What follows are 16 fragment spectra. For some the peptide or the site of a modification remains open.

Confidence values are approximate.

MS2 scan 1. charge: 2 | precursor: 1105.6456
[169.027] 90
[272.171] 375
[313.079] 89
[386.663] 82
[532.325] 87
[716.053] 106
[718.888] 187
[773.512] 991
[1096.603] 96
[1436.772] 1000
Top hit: none found

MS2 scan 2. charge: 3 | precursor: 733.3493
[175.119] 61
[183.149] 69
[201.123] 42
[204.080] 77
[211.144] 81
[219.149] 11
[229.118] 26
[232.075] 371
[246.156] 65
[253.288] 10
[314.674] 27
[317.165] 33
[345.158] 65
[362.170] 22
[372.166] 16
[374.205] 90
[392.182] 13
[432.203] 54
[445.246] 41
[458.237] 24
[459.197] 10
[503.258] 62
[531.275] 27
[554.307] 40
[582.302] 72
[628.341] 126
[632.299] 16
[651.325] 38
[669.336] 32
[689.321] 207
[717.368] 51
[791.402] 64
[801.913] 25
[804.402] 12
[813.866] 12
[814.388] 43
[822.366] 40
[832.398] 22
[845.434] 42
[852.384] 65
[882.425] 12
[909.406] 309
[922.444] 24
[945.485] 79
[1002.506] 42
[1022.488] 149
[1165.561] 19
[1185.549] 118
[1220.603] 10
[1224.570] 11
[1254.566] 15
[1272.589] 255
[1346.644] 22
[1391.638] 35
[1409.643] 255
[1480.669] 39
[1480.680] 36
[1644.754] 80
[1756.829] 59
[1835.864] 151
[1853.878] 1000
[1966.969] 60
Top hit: [Carbamyl]-GMLPLYAHSYLGYGEQEAR
Probability: 0.90
Marked peaks: y1 = 175.119 | LP-CO internal = 183.149 | a2 = 204.080 | LP internal = 211.144 | b2 = 232.075 | y2 = 246.156 | a3 = 317.165 | b3 = 345.158 | YAH internal = 372.166 | PLY internal = 374.205 | PLYA internal = 445.246 | YAHS internal = 459.197 | y4 = 503.258 | PLYAH internal = 582.302 | y5 = 632.299 | PLYAHS internal = 669.336 | y6 = 689.321 | y14-NH3²⁺ = 813.866 | y7 = 852.384 | y8 = 909.406 | y9 = 1022.488 | y10 = 1185.549 | y11-H2O = 1254.566 | y11 = 1272.589 | b12 = 1346.644 | y12-H2O = 1391.638 | y12 = 1409.643 | y13 = 1480.680 | y15 = 1756.829 | y16-H2O = 1835.864 | y16 = 1853.878 | y17 = 1966.969

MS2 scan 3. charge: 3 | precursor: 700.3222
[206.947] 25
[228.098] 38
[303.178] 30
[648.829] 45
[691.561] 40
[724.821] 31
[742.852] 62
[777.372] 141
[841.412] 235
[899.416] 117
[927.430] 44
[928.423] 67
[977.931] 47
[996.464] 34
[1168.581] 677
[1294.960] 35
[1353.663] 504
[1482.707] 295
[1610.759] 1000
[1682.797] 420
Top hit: GSTGDAGAEGQP[Oxidation]GPAGQRGEAGR
Probability: 0.30
Runners-up: none of these, probability 0.70
Marked peaks: b3-H2O = 228.098 | y3 = 303.178 | y13²⁺ = 648.829 | y16²⁺ = 777.372 | y18²⁺ = 841.412 | y20²⁺ = 927.430 | y12 = 1168.581 | y14 = 1353.663 | y15 = 1482.707 | y17 = 1610.759

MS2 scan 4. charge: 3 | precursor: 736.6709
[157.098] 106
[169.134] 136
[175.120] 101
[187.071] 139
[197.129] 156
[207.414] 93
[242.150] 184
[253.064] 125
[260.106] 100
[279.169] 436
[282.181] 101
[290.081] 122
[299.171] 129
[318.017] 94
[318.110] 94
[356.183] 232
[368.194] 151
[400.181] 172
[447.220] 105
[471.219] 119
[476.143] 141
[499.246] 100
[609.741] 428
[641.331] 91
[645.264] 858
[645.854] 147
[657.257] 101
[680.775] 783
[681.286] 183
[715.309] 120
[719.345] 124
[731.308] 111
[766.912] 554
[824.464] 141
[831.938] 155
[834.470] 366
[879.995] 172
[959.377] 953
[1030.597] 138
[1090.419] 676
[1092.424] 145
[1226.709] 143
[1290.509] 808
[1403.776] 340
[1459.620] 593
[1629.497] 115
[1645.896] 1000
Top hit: VPEC[Carbamidomethyl]TQDEMQAAVDAAAAAFL
Probability: 0.90
Marked peaks: a2 = 169.134 | b2 = 197.129 | AAV internal = 242.150 | y2 = 279.169 | b6 = 715.309 | b8 = 959.377 | b9 = 1090.419 | b13 = 1459.620

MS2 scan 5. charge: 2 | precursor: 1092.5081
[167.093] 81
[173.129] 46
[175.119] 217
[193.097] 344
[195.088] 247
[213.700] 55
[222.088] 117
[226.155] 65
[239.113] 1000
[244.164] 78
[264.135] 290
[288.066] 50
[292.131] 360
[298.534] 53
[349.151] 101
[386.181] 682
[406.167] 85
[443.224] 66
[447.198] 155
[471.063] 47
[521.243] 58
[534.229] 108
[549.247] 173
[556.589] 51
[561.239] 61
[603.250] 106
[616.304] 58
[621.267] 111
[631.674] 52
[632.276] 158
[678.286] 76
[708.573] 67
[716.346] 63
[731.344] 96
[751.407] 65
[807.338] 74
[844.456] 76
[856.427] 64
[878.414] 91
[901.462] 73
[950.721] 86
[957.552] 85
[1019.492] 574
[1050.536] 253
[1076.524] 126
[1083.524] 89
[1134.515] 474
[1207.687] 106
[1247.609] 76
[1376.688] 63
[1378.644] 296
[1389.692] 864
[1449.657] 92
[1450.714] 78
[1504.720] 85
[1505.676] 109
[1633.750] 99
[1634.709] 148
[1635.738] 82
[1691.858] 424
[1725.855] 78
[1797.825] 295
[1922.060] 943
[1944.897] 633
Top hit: THFYEEQIDYYNQYIR selected as M+2
Probability: 0.90
Marked peaks: y1 = 175.119 | b2 = 239.113 | b3 = 386.181 | b4 = 549.247 | b5 = 678.286 | b6 = 807.338 | y6 = 856.427 | y7 = 1019.492 | y8 = 1134.515 | y9 = 1247.609 | y11 = 1504.720 | y12 = 1633.750

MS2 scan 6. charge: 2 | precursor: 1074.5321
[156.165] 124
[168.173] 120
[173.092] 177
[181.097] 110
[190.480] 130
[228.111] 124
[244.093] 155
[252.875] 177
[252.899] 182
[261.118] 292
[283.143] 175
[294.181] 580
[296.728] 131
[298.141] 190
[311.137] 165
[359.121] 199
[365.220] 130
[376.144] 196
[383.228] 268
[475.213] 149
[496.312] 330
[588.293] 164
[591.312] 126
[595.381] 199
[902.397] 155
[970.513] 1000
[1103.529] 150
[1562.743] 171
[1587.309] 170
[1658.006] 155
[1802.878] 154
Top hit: YFTDLFDYLPLTALVDNQ
Probability: 0.90
Marked peaks: TA internal = 173.092 | y2-NH3 = 244.093 | y2 = 261.118 | a2 = 283.143 | b2 = 311.137 | y3-NH3 = 359.121 | y3 = 376.144 | PLTA internal = 383.228 | y4 = 475.213 | PLTAL internal = 496.312 | y5 = 588.293 | PLTALV internal = 595.381 | b7 = 902.397 | y9 = 970.513

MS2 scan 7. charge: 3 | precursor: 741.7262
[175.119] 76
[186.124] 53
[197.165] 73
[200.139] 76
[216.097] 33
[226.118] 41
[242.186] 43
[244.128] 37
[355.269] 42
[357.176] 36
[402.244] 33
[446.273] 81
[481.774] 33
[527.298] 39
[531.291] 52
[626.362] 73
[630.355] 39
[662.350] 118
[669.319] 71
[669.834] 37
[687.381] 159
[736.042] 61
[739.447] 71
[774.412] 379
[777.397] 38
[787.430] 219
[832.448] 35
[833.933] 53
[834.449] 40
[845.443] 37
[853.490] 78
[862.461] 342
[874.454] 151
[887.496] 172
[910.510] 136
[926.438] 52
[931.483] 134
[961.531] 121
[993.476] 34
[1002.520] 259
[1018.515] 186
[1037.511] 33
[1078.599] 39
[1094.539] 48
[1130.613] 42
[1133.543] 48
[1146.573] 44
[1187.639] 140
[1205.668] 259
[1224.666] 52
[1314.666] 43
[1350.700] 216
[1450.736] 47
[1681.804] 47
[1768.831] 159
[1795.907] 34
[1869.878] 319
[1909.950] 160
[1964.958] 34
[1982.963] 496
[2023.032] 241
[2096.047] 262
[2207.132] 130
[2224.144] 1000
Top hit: AKLNELYGEDKVSLTDASLR selected as M+1
Probability: 0.99
Marked peaks: y1 = 175.119 | b2 = 200.139 | LNE internal = 357.176 | y4 = 446.273 | y6 = 662.350 | y14²⁺ = 777.397 | b7 = 832.448 | y15²⁺ = 833.933 | y8-NH3 = 845.443 | y8 = 862.461 | y9 = 961.531 | b9 = 1018.515 | b10 = 1133.543 | y11-NH3 = 1187.639 | y16 = 1795.907 | y17 = 1909.950 | y18 = 2023.032

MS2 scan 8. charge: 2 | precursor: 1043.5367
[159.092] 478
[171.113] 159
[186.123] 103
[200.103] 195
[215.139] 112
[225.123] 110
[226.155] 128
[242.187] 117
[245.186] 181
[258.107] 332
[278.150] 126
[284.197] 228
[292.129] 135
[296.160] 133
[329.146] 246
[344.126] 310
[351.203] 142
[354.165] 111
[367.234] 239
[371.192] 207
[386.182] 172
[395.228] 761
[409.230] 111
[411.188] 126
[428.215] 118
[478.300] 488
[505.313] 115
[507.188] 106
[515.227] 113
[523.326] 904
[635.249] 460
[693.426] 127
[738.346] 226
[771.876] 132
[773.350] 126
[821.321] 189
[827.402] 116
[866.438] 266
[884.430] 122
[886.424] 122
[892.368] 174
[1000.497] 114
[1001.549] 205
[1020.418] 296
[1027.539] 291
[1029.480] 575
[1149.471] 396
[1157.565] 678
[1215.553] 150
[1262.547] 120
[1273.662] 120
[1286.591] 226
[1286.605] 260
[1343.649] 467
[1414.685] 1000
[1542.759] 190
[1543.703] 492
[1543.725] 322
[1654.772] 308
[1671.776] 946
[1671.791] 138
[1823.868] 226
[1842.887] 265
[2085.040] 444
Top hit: KPPTVPMDYQWAQELGLI
Probability: 0.99
Marked peaks: immonium W = 159.092 | b2 = 226.155 | y2 = 245.186 | PPT-H2O internal = 278.150 | y3-H2O = 284.197 | PPT internal = 296.160 | AQE internal = 329.146 | PMD internal = 344.126 | QEL internal = 371.192 | QWA internal = 386.182 | PPTV internal = 395.228 | QELG internal = 428.215 | b5-H2O = 505.313 | WAQE internal = 515.227 | b5 = 523.326 | PMDYQ internal = 635.249 | b13²⁺ = 771.876 | b8 = 866.438 | b15-NH3²⁺ = 884.430 | b10 = 1157.565 | b11 = 1343.649 | b12 = 1414.685 | b13 = 1542.759 | b14-NH3 = 1654.772 | b14 = 1671.791 | b16-H2O = 1823.868

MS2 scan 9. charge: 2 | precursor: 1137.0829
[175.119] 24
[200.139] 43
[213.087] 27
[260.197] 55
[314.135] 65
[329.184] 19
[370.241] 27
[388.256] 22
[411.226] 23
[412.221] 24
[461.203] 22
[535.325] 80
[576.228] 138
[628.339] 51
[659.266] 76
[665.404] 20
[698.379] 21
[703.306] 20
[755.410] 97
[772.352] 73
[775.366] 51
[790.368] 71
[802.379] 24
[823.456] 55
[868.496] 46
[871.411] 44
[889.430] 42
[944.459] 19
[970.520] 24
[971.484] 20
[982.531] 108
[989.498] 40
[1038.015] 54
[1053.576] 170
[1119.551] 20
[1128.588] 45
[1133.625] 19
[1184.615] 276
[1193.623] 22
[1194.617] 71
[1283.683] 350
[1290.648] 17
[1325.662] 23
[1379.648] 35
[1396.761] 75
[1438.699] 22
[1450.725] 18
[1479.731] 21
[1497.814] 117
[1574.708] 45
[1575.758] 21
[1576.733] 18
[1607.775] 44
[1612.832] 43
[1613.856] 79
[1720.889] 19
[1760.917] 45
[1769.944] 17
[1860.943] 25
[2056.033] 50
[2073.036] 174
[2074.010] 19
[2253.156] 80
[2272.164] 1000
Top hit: AKPDTFDTIVMANLGYFQLK selected as M+1
Probability: 0.90
Marked peaks: b2 = 200.139 | PD internal = 213.087 | y2 = 260.197 | PDT internal = 314.135 | y3 = 388.256 | b4 = 412.221 | PDTF internal = 461.203 | y4 = 535.325 | PDTFD internal = 576.228 | y5 = 698.379 | y6 = 755.410 | b7 = 775.366 | y7 = 868.496 | b9-H2O = 971.484 | y8 = 982.531 | b9 = 989.498 | y9 = 1053.576 | y10 = 1184.615 | y11 = 1283.683 | b12 = 1290.648 | y12 = 1396.761 | y13 = 1497.814 | y14 = 1612.832 | y16 = 1860.943 | y18-NH3 = 2056.033 | y18 = 2073.036 | prec = 2272.164

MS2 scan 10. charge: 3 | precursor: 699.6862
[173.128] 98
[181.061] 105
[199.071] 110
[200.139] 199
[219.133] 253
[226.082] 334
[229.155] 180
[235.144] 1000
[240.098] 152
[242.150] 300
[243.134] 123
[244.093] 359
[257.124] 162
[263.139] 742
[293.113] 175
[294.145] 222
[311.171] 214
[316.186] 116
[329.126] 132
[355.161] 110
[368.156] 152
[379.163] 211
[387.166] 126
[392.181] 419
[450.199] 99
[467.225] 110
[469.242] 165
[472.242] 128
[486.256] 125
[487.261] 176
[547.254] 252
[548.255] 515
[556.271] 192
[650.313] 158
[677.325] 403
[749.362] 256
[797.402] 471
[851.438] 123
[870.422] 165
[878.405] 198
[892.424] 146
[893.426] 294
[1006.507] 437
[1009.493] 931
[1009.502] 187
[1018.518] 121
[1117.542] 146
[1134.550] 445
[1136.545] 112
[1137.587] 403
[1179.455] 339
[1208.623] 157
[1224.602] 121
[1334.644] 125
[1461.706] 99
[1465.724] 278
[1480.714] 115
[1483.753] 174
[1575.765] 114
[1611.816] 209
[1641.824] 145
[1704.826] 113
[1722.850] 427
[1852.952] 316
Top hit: ENLQQQFAKPDIQSHAEL selected as M+1
Probability: 0.99
Marked peaks: b2-H2O = 226.082 | y2-H2O = 243.134 | b2 = 244.093 | b4-H2O = 467.225 | y4 = 469.242 | y5 = 556.271 | b11²⁺ = 650.313 | y9 = 1009.493 | y10 = 1137.587 | y11 = 1208.623 | y13-H2O = 1465.724 | y13 = 1483.753 | y14 = 1611.816 | y15-NH3 = 1722.850 | y16 = 1852.952

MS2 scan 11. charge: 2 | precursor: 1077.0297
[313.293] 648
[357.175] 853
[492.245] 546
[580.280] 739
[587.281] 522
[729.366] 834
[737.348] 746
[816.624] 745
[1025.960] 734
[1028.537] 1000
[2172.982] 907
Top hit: DAVALC[Carbamidomethyl]EFFAWLEQEVPK selected as M+1
Probability: 0.55
Runners-up: none of these, probability 0.45
Marked peaks: b4 = 357.175 | y6 = 729.366 | y8 = 1028.537

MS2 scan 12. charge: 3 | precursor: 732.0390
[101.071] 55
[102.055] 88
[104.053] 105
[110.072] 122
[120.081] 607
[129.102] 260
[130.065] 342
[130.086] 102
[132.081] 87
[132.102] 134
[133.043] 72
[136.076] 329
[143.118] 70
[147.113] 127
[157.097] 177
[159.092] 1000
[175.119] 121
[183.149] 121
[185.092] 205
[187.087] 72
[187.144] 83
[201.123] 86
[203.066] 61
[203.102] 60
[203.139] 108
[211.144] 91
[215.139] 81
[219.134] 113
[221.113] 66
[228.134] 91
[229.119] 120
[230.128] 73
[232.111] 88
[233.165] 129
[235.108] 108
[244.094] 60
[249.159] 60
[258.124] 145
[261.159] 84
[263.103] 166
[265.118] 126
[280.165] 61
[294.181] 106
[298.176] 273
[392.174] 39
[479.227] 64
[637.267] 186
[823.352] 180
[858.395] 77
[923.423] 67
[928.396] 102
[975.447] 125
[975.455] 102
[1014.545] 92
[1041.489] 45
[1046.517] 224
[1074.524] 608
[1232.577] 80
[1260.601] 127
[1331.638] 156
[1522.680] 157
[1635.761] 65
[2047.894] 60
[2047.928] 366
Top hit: SPIIFIGTGEHIDDFEQFK selected as M+1
Probability: 0.90
Marked peaks: immonium Q = 101.071 | immonium E = 102.055 | immonium H = 110.072 | immonium F = 120.081 | y1-H2O = 129.102 | y1-NH3 = 130.086 | y1 = 147.113 | a2 = 157.097 | b2 = 185.092 | b3-H2O = 280.165 | y2 = 294.181 | b3 = 298.176 | y7 = 928.396 | y8 = 1041.489 | y13 = 1522.680 | y14 = 1635.761

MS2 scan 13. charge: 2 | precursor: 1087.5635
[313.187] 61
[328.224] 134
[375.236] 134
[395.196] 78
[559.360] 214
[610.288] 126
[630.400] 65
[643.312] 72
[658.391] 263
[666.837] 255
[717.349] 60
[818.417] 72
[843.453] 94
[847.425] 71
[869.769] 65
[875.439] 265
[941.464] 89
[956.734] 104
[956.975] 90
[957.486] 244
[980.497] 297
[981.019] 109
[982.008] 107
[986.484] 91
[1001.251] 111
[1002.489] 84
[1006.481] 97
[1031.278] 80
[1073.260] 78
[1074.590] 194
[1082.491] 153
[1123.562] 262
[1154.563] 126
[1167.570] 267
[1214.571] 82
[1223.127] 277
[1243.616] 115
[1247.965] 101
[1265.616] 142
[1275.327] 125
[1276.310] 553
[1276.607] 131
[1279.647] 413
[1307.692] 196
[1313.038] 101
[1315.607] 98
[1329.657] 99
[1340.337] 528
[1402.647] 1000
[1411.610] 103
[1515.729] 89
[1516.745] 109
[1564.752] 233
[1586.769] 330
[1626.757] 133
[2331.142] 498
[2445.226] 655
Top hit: IFVGGLAISTDSAGLQGYFEK selected as M+1
Probability: 0.90
Marked peaks: a7 = 630.400 | y5 = 643.312 | b7 = 658.391 | y8 = 941.464 | y19²⁺ = 956.975 | b11 = 1074.590 | y11 = 1214.571 | y12 = 1315.607 | y13 = 1402.647 | y14 = 1515.729 | y14 13C = 1516.745 | y15 = 1586.769

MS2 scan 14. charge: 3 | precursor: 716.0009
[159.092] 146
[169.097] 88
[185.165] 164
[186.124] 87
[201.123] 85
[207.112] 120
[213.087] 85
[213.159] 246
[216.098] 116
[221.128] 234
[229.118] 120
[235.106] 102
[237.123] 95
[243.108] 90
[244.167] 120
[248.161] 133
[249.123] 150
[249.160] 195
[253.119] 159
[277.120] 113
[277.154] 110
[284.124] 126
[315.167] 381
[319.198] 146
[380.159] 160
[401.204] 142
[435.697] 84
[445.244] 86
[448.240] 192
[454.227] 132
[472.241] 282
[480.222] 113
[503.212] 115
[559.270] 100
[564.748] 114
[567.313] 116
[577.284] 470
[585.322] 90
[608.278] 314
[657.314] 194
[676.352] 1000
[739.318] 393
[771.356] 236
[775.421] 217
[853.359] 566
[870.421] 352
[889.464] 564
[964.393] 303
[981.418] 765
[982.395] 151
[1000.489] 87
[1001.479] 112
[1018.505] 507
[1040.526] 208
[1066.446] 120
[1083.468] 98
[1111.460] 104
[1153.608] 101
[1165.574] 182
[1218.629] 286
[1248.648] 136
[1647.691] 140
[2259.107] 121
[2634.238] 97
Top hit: AAAHEQMNQFENVVEEATK
Probability: 0.75
Runners-up: none of these, probability 0.25
Marked peaks: a3 = 186.124 | VE-CO internal = 201.123 | VE internal = 229.118 | NQ internal = 243.108 | y2 = 248.161 | FE-CO internal = 249.123 | FE internal = 277.120 | y3 = 319.198 | y4 = 448.240 | b5 = 480.222 | y5-H2O = 559.270 | b10²⁺ = 564.748 | y5 = 577.284 | b6 = 608.278 | y6 = 676.352 | b7 = 739.318 | y7 = 775.421 | b8 = 853.359 | y8 = 889.464 | b9-NH3 = 964.393 | b9 = 981.418 | y9-H2O = 1000.489 | y9-NH3 = 1001.479 | y9 = 1018.505 | b10-NH3 = 1111.460 | y10 = 1165.574

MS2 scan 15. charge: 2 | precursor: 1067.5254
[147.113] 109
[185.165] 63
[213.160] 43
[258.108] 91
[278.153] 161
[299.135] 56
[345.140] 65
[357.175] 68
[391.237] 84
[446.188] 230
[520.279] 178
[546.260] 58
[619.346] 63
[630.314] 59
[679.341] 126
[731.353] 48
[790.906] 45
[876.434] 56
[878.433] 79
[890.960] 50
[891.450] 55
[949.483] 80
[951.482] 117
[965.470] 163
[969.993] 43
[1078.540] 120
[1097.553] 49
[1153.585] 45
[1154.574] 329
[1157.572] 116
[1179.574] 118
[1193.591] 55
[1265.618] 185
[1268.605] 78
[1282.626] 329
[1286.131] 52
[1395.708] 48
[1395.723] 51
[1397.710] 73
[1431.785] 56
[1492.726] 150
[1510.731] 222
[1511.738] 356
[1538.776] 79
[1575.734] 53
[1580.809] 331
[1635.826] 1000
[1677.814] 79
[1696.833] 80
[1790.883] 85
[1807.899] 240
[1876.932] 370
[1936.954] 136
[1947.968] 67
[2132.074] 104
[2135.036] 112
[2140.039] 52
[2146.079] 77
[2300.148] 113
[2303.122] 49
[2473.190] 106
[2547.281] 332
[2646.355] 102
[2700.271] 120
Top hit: GQ[Deamidated]APGSPPYTVLSFTGGFHGR
Probability: 0.70
Runners-up: GQAPGSPPYTVLSFTGGFHGR selected as M+1, probability 0.20
The extra dalton could be deamidation or an isotope peak.
Marked peaks (first sequence): b3 = 258.108 | y6 = 630.314 | y7 = 731.353 | y8 = 878.433 | y10 = 1078.540 | y14 = 1538.776 | y15 = 1635.826 | y18 = 1876.932 | y19 = 1947.968

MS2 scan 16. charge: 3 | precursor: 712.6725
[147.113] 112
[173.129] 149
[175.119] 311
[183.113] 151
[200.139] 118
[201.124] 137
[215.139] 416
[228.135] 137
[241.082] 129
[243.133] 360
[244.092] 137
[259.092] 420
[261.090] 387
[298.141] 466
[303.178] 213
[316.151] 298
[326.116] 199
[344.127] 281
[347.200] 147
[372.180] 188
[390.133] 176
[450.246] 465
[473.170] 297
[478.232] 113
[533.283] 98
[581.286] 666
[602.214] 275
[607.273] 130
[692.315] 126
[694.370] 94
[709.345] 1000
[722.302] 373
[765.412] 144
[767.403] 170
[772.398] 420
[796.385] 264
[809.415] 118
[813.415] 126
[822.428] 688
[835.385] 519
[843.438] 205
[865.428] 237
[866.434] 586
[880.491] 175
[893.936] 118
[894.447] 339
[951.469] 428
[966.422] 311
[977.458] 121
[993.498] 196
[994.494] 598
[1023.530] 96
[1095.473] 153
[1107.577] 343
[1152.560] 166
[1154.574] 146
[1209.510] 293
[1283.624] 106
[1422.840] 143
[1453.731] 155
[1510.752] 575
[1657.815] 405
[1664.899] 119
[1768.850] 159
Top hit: QVDKENVLNEMIDEMAEK selected as M+1
Probability: 0.99
Marked peaks: y1 = 147.113 | a2 = 200.139 | b2 = 228.135 | y4 = 478.232 | y5 = 607.273 | y6 = 722.302 | b7-NH3 = 796.385 | b7 = 813.415 | y7 = 835.385 | y8 = 966.422 | y9 = 1095.473 | b10-NH3 = 1152.560 | y10 = 1209.510

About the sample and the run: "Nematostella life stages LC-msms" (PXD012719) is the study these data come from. The analysed material came from Nematostella vectensis. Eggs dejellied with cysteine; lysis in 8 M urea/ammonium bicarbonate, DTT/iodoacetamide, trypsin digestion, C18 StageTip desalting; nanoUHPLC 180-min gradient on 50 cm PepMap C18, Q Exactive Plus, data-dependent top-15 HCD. The proteins had been digested by trypsin. The software merged each recognised isotope cluster into one peak at charge 1.